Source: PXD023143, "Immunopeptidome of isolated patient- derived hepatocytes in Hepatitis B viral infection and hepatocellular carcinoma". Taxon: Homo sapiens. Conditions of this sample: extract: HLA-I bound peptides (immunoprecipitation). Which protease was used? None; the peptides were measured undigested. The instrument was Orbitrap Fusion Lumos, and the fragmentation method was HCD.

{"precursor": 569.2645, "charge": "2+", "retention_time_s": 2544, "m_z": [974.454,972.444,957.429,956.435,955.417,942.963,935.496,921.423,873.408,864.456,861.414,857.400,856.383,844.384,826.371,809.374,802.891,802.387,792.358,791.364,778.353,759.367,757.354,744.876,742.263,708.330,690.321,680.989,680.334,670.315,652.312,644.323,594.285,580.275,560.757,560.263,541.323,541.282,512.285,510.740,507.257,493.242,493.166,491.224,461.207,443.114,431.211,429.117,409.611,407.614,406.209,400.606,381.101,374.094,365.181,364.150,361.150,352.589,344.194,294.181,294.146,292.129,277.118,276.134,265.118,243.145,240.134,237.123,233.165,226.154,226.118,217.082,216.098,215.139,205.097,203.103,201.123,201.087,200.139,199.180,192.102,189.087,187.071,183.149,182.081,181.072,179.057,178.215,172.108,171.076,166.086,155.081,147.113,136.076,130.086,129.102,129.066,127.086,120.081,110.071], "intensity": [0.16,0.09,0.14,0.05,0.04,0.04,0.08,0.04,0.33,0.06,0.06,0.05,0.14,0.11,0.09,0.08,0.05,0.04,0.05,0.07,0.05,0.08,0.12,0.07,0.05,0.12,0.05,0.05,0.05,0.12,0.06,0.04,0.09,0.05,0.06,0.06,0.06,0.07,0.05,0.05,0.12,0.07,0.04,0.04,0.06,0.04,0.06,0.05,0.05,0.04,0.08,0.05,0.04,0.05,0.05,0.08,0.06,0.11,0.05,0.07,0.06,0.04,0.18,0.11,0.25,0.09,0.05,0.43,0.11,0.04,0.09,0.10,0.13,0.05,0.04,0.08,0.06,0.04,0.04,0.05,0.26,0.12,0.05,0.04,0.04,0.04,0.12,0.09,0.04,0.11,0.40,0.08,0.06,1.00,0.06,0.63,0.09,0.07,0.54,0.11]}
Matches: {"YTNKYSSQF": "almost certain"}
PTMs: none; Precursor mass error: +0.5 ppm; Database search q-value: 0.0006; Taxon: Homo sapiens; Precursor neutral mass: 1136.514 Da; Order taken from the database: none
Ions assigned:
imm Y	136.076
imm F	120.081
a2	237.123
y1	166.086
y7	873.408
b2	265.118
y2-NH3	277.118
y8	974.454
y7-NH3	856.383
y8-NH3	957.429
int TN	216.098
b5	670.315
b6	757.354
b4	507.257
b7	844.384
y2-H2O	276.134
b8	972.444
b7-H2O	826.371
int NK	243.145
int NKY	406.209
y6	759.367
y3-NH3	364.150
int NKYS	493.242
parent-H2O++	560.263
b3-H2O	361.150
b5-H2O	652.312
y2	294.146
parent-NH3++	560.757
int TNK	344.194
b8-NH3	955.417